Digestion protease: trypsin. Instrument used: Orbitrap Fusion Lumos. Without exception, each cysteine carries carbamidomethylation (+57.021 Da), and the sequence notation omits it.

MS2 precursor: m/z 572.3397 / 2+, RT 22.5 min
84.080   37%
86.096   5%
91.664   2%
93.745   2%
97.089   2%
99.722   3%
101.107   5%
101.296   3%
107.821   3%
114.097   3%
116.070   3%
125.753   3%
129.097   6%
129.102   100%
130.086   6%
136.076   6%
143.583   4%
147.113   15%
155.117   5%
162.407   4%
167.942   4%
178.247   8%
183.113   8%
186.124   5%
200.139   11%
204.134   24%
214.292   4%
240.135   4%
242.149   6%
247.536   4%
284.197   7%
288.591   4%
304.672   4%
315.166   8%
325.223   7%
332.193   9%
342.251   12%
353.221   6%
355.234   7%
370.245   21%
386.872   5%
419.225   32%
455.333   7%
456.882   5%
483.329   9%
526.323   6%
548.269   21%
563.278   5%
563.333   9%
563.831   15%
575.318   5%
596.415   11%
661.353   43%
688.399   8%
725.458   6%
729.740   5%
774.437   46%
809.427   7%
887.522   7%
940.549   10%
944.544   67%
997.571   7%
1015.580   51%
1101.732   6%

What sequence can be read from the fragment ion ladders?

The precursor m/z of 572.3397 at charge 2+ translates to a neutral mass of 1142.665 Da.

Take water plus a proton (19.018) as the start and read the y series from the C-terminus:
y1 147.113: +128.095 = K
y2 204.134: +57.021 = G
y3 332.193: +128.059 = Q
y4 419.225: +87.032 = S
y5 548.269: +129.044 = E
y6 661.353: +113.084 = L/I
y7 774.437: +113.084 = L/I
y8 887.522: +113.085 = L/I
y9 944.544: +57.022 = G
y10 1015.580: +71.036 = A
The whole peptide (MH+) lies 128.09 above the last y ion, matching K

From a start of one proton (1.007), the b ions read from the N-terminal end:
b2 200.139: +199.132 = a gap that may be A + K (this step gives no order)
b4 370.245: +170.106 = a gap that may be A + V, or G + L/I (this step gives no order)
b5 483.329: +113.084 = L/I
b6 596.415: +113.086 = L/I
b7 725.458: +129.043 = E
b9 940.549: +215.091 = a gap that may be N + T, or Q + S (this step gives no order)
b10 997.571: +57.022 = G
(MH+ - H2O) less the final b ion: 128.09 = K

The matched peptide is KAGIILESQGK, calculated mass 1142.666 Da. Telling L from I takes more than these masses.

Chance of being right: 0.99
What each peak is: 84.080 (imm. K-NH3) | 86.096 (imm. L/I) | 101.107 (a1) | 129.102 (y1-H2O) | 130.086 (y1-NH3) | 147.113 (y1) | 183.113 (b2-NH3) | 186.124 (y2-H2O) | 200.139 (b2) | 204.134 (y2) | 240.135 (b3-NH3) | 242.149 (internal AGI) | 284.197 (internal GII) | 315.166 (y3-NH3) | 332.193 (y3) | 342.251 (a4) | 353.221 (b4-NH3) | 355.234 (internal AGII) | 370.245 (b4) | 419.225 (y4) | 455.333 (a5) | 483.329 (b5) | 548.269 (y5) | 563.333 (parent-H2O++) | 563.831 (parent-NH3++) | 596.415 (b6) | 661.353 (y6) | 725.458 (b7) | 774.437 (y7) | 887.522 (y8) | 940.549 (b9) | 944.544 (y9) | 997.571 (b10) | 1015.580 (y10)